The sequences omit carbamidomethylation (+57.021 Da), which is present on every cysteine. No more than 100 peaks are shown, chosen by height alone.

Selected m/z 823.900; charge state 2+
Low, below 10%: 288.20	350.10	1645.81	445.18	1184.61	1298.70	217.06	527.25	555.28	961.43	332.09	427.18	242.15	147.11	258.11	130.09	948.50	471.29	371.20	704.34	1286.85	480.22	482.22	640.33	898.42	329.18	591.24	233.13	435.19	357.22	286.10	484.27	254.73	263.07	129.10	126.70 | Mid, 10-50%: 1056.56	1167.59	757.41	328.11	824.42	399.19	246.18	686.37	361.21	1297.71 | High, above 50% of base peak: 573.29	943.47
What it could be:
1. M[+15.9949]N[+0.9840]SIQLGEALPDDVK (confidence 0.99)
Elemental formula: C69H115N17O27S; Calculated monoisotopic mass: 1645.7869 Da; Explained intensity: 83%; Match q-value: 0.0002; Species: Trichoplusia ni; Measured neutral mass: 1645.785 Da
Peak annotations: y1-H2O 129.10; y1-NH3 130.09; y1 147.11; int. IQ 242.15; y2 246.18; int. GEA 258.11; b2 263.07; b3-CH4SO 286.10; int. PDD 328.11; int. SIQ 329.18; b3-H2O 332.09; b3 350.10; y3 361.21; int. LGEA 371.20; b4-CH4SO 399.19; int. PDDV 427.18; b4-H2O 445.18; b5-CH4SO 527.25; y5-H2O 555.28; y5 573.29; b5 591.24; b6-CH4SO 640.33; y6 686.37; b6 704.34; y7 757.41; y9 943.47; b9 961.43; y10 1056.56; y11-NH3 1167.59; y11 1184.61; y12 1297.71

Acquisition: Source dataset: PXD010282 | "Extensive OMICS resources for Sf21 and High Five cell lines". Species listed for the study: Spodoptera frugiperda and Trichoplusia ni. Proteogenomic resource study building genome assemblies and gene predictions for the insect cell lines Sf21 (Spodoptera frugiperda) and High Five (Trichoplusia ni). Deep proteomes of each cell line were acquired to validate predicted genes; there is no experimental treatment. Sample details: strain: High Five; material: cells; extract: tryptic peptides, high pH reversed-phase prefractionated; method: MaxQuant Andromeda peak list, HCD FTMS. Enzyme used for proteolysis: trypsin. Fragment m/z values are singly charged equivalents where a charge could be assigned, and as recorded otherwise.